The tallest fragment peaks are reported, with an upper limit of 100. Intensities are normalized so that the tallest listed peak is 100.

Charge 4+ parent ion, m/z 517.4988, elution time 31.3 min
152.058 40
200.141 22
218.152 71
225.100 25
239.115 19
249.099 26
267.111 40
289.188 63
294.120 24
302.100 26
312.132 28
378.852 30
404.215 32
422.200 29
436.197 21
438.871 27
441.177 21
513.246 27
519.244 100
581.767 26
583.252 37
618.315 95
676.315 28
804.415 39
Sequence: SSHEAAKGQEHTSVVDDAAK (0.99)
Modified residues: none
Monoisotopic mass: 2065.9665 Da
Precursor mass error: -0.2 ppm
Intensity explained: 80%
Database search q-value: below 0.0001
Protein: ATP synthase epsilon chain (atpC, Q5LNP2)
Taxon: Ruegeria pomeroyi
Measured neutral mass: 2065.966 Da
Peaks accounted for:
y2-H2O	200.141
y2	218.152
int(SH)	225.100
int(HT)	239.115
int(HE-H2O)	249.099
int(HE)	267.111
y3	289.188
b3-H2O	294.120
int(DDA)	302.100
b3	312.132
y4	404.215
b4	441.177
b10^2	513.246
y5	519.244
b11^2	581.767
b6	583.252
y6	618.315
y8	804.415

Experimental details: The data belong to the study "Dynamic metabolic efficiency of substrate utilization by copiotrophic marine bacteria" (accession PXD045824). Species listed for the study: Alteromonas macleodii and Ruegeria pomeroyi DSS-3. Recorded for this sample: strain: DSS-3; material: cells; medium: acetate. The proteins were cleaved with trypsin. The peptides were measured on Orbitrap Fusion.